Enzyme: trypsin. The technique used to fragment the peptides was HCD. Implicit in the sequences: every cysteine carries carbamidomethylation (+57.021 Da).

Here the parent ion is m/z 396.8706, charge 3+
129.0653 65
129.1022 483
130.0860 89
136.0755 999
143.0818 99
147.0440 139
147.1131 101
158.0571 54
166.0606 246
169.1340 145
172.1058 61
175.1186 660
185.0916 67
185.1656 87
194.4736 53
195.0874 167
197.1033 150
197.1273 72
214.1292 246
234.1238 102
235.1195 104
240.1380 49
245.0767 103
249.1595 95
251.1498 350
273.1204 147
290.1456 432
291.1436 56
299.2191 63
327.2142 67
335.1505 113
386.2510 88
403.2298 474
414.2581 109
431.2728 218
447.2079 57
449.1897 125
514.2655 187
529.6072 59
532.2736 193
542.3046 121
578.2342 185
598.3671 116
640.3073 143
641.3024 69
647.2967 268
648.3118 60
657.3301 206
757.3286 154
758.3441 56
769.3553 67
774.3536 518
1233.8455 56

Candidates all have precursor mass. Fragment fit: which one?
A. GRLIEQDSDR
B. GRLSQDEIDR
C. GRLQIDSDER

Candidate B, GRLSQDEIDR. Matching the b and y ions to the spectrum gives 4 for A, 9 for B and 3 for C.

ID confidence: 99%
Fragment matches: 175.12 y1 | 197.10 b2-NH3 | 214.13 b2 | 273.12 y2-NH3 | 290.15 y2 | 299.22 a3 | 327.21 b3 | 403.23 y3 | 514.27 y4-H2O | 532.27 y4 | 542.30 b5 | 640.31 b6-NH3 | 647.30 y5 | 657.33 b6